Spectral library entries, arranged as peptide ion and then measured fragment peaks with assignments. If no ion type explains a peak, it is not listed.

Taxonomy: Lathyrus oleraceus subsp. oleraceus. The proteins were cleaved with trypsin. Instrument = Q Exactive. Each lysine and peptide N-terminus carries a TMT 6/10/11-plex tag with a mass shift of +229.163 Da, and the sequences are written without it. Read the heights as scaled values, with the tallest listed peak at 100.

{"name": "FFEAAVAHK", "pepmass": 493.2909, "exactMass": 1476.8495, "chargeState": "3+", "ions": [[110.072, 33, "imm. H"], [120.081, 6, "imm. F"], [143.118, 2, "internal AV-CO"], [171.113, 1, "internal AV"], [181.108, 4, "internal AH-CO"], [209.103, 7, "internal AH"], [230.170, 47, "whole tag"], [277.118, 2, "internal FE"], [348.155, 2, "internal FEA"], [349.243, 9, "a1"], [359.249, 2, "y1-NH3"], [376.275, 72, "y1"], [377.238, 26, "b1"], [495.324, 7, "y2-H2O"], [496.311, 8, "a2"], [513.334, 77, "y2"], [524.307, 29, "b2"], [584.371, 34, "y3"], [625.354, 15, "a3"], [653.349, 100, "b3"], [683.442, 3, "y4"], [696.391, 13, "a4"], [724.386, 90, "b4"], [754.473, 2, "y5"], [767.429, 11, "a5"], [795.423, 59, "b5"], [866.499, 2, "a6"], [894.494, 7, "b6"], [965.532, 1, "b7"]]}
Probability correct: 99%

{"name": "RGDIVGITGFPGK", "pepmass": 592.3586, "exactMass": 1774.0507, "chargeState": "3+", "ions": [[112.087, 2, "imm. R-NH3"], [120.081, 40, "imm. F"], [143.118, 2, "internal GI-CO"], [159.077, 3, "internal TG"], [171.113, 2, "internal GI"], [230.170, 30, "whole tag"], [376.275, 26, "y1"], [386.271, 3, "b1"], [433.297, 42, "y2"], [530.350, 100, "y3"], [541.292, 12, "b3-NH3"], [558.320, 71, "b3"], [654.376, 8, "b4-NH3"], [671.404, 13, "b4"], [677.420, 3, "y4"], [734.438, 7, "y5"], [742.475, 12, "a5"], [753.448, 6, "b5-NH3"], [770.472, 13, "b5"], [799.499, 5, "a6"], [810.467, 11, "b6-NH3"], [827.494, 77, "b6"], [835.485, 5, "y6"], [912.583, 30, "a7"], [923.549, 2, "b7-NH3"], [940.576, 15, "b7"], [1023.612, 9, "b8-H2O"], [1041.623, 10, "b8"], [1070.656, 7, "a9"], [1080.634, 7, "b9-H2O"], [1098.646, 23, "b9"]]}
Probability correct: 99%

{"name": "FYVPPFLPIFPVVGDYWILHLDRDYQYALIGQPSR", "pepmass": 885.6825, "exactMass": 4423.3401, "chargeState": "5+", "ions": [[110.071, 7, "imm. H"], [120.081, 27, "imm. F"], [136.075, 11, "imm. Y"], [169.134, 20, "internal VP-CO"], [175.119, 5, "y1"], [183.149, 39, "internal LP-CO"], [197.128, 18, "internal VP"], [211.144, 26, "internal LP"], [217.133, 9, "internal PF-CO"], [230.170, 26, "whole tag"], [245.128, 8, "internal PF"], [296.197, 4, "internal PVV"], [342.179, 14, "y3-NH3"], [350.148, 6, "internal YW"], [358.213, 7, "internal PFL"], [377.239, 19, "b1"], [455.265, 7, "internal PPFL"], [512.306, 6, "a2"], [540.303, 45, "b2"], [544.284, 8, "y5"], [611.375, 12, "a3"], [639.370, 100, "b3"], [657.370, 4, "y6"], [736.422, 12, "b4"], [770.453, 5, "y7"], [841.489, 3, "y8"], [952.553, 4, "a6"], [980.548, 19, "b6"], [1093.629, 11, "b7"], [1295.676, 4, "y11"], [1311.661, 4, "y21²⁺"], [1566.803, 8, "y13"], [1794.912, 5, "y15"], [1931.972, 11, "y16"], [2045.053, 13, "y17"], [2344.235, 12, "y19"], [2507.284, 24, "y20"], [2679.330, 27, "y22"], [2778.406, 18, "y23"], [2877.489, 10, "y24"], [2974.527, 16, "y25"]]}
Probability correct: 90%

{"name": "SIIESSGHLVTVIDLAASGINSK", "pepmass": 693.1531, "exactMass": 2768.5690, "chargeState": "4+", "ions": [[110.072, 19, "imm. H"], [173.129, 2, "internal VT-CO"], [201.123, 4, "internal VT"], [229.118, 5, "internal ID"], [230.170, 19, "whole tag"], [317.203, 2, "b1"], [376.275, 22, "y1"], [430.286, 3, "b2"], [463.308, 20, "y2"], [543.370, 5, "b3"], [559.342, 2, "y3-H2O"], [560.324, 11, "y3-NH3"], [577.353, 26, "y3"], [672.413, 8, "b4"], [690.435, 6, "y4"], [730.430, 2, "y5-NH3"], [747.457, 11, "y5"], [759.447, 4, "b5"], [828.464, 2, "b6-H2O"], [834.488, 7, "y6"], [846.475, 5, "b6"], [885.486, 4, "b7-H2O"], [903.498, 28, "b7"], [905.519, 5, "y7"], [1012.562, 39, "a8"], [1040.558, 99, "b8"], [1125.646, 10, "a9"], [1135.631, 2, "b9-H2O"], [1153.645, 40, "b9"], [1224.713, 5, "a10"], [1234.699, 2, "b10-H2O"], [1252.706, 50, "b10"], [1335.746, 100, "b11-H2O"], [1353.755, 36, "b11"], [1424.824, 3, "a12"], [1434.815, 37, "b12-H2O"], [1452.824, 13, "b12"], [1565.908, 7, "b13"], [1680.936, 61, "b14"], [1794.023, 2, "b15"]]}
Probability correct: 99%